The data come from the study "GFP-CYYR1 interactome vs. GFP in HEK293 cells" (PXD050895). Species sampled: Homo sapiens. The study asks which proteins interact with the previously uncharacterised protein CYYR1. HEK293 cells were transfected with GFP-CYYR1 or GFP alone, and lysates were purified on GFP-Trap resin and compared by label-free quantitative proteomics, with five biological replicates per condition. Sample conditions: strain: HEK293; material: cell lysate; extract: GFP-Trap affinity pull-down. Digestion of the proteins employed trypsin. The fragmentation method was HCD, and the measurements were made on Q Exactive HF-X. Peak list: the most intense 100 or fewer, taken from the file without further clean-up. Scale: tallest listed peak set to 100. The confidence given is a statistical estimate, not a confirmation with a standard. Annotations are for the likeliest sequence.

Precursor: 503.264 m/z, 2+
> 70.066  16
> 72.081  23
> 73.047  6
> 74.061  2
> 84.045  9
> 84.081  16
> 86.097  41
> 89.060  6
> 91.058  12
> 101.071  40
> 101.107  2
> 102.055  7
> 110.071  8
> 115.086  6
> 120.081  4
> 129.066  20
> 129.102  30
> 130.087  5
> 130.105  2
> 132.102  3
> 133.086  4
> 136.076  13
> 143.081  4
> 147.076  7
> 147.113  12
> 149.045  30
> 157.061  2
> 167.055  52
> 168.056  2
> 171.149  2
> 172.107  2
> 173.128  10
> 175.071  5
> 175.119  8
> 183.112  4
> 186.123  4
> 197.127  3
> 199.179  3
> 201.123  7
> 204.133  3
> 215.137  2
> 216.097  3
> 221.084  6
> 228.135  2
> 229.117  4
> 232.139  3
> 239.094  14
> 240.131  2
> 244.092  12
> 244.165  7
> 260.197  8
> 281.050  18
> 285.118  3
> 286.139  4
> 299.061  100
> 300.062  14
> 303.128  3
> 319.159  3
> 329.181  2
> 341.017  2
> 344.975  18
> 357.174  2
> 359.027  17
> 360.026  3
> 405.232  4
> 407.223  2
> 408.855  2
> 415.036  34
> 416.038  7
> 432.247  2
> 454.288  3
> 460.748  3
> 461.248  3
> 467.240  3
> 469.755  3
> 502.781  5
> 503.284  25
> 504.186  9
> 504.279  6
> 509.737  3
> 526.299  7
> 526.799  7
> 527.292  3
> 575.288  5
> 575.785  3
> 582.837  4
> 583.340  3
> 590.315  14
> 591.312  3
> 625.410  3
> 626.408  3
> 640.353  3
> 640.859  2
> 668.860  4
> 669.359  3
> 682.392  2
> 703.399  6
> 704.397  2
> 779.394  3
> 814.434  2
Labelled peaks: 74.061 -> Imm-T | 84.045 -> Imm-Q-17 | 84.081 -> Imm-K-17 | 86.097 -> Imm-L/I | 101.071 -> Imm-Q | 101.107 -> Imm-K | 129.102 -> y1-18 | 130.087 -> y1-17 | 130.105 -> y1-18 isotope | 147.076 -> a2 | 147.113 -> y1 | 157.061 -> b2-18 | 175.071 -> b2 | 260.197 -> y2 | 285.118 -> b3-18 | 303.128 -> b3 | 407.223 -> y8-18^2 | 432.247 -> y4 | 590.315 -> y6 | 703.399 -> y7 | 704.397 -> y7 isotope | 814.434 -> y8-17
Rank 1: SSQIGTGDLK
How sure: very likely
Lower-ranked matches: -
Chemical formula: C41H72N12O17 | Matched intensity: 24% | Backbone bonds with an ion: 6 of 9 | Observed mass: 1004.513 Da